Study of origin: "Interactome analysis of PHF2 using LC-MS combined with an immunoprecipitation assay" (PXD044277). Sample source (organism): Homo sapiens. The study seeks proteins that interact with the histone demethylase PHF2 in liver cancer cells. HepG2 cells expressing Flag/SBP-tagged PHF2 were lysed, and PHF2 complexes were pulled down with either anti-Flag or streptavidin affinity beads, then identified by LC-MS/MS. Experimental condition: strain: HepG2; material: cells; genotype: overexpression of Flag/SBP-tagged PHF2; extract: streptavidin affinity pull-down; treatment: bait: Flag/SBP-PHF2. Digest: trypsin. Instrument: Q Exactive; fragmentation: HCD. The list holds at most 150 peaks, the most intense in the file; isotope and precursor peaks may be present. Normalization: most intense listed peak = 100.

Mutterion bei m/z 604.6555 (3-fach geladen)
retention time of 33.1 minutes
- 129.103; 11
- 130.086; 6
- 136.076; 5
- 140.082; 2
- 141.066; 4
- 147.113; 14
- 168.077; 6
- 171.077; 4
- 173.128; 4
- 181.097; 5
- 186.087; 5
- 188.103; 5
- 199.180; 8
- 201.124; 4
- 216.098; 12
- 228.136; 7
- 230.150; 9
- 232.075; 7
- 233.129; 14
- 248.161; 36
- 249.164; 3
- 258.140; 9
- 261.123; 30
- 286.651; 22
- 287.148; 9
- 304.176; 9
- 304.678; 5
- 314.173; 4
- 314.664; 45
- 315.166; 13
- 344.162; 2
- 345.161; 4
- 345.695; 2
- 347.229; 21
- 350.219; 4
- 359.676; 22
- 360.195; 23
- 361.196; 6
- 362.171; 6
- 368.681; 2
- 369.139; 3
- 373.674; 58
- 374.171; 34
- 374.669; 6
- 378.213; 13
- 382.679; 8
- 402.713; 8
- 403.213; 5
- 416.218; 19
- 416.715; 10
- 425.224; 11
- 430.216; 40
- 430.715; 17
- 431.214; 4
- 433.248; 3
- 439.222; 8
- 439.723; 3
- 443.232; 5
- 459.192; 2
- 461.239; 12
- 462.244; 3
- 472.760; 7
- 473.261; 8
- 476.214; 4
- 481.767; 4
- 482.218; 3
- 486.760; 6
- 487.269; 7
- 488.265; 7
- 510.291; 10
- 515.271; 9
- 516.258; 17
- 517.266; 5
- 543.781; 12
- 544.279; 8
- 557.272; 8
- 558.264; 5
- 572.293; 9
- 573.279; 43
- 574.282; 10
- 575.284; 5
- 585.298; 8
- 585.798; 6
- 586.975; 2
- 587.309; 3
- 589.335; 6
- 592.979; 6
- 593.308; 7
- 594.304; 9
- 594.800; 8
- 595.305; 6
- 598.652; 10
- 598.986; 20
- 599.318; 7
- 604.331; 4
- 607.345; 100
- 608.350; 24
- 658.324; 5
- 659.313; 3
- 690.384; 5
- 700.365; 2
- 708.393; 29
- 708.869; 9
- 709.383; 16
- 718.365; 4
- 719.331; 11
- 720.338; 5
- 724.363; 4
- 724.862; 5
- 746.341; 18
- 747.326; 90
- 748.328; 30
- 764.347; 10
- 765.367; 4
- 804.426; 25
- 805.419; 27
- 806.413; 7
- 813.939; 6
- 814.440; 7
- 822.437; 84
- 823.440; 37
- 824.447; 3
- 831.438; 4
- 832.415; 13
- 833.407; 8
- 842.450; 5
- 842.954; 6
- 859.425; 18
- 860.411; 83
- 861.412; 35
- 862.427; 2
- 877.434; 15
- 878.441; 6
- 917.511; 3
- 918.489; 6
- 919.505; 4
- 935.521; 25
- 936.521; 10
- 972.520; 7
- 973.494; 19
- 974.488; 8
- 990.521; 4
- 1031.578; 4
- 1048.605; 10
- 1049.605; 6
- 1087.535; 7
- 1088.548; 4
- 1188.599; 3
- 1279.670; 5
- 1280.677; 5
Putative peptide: no reliable match
Neutral mass: 1810.945 Da